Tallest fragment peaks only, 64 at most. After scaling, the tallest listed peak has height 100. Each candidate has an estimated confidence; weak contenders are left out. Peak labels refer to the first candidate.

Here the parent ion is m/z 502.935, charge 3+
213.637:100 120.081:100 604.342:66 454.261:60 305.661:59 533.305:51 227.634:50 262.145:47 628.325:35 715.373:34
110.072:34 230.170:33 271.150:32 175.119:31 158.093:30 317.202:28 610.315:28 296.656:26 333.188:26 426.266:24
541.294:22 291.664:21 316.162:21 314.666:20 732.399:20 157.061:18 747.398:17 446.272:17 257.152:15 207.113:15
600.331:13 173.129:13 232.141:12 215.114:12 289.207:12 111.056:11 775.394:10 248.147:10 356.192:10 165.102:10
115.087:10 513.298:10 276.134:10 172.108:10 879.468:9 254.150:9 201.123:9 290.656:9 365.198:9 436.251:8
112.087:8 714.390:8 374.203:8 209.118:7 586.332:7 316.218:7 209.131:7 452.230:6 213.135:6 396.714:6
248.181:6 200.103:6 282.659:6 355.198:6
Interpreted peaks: y1 175.119 | y2 232.141 | y3 333.188 | y4 446.272 | y5 533.305 | y6 604.342 | y7 732.399 | y8 879.468 | b1 317.202 | b2 454.261 | b2++ 227.634 | b3 541.294 | b3++ 271.150 | b4 628.325 | b4++ 314.666 | b5 775.394 | b6++ 452.230 | y1-NH3 158.093 | y2-NH3 215.114 | y3-NH3 316.162 | y6-H2O 586.332 | y7-H2O 714.390 | y7-NH3 715.373 | b2-H2O 436.251 | b3-H2O++ 262.145 | b4-H2O 610.315 | b4-H2O++ 305.661 | a1 289.207 | a2 426.266 | a3 513.298 | a4 600.331 | a5 747.398 | int QA-CO 172.108 | int SL-CO 173.129 | int QA 200.103 | int SL 201.123 | int FQ 276.134 | imm H 110.072 | imm R-NH3 112.087 | imm F 120.081 | whole tag 230.170
Rank 1: [+229.1629]-SHSSFQASLTGR
ID confidence: very high
Modifications: a TMT 6/10/11-plex tag on the N-terminus
Chemical formula: C61[13C]4H104N19[15N]O21
Explained intensity: 76%
Cleavages seen: 11 of 11
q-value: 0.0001
Organism: Homo sapiens
Measured neutral mass: 1505.783 Da
Residues whose order the peaks leave open: none

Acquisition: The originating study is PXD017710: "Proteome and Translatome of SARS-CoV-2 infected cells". The sample under study is from Homo sapiens. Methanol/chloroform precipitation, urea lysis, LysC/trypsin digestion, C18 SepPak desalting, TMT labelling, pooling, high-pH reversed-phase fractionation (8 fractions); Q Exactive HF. Sample conditions: run type: fraction series; material: cells; fraction: 8. Digestion was done with trypsin. Fragmentation: HCD; instrument: Q Exactive HF.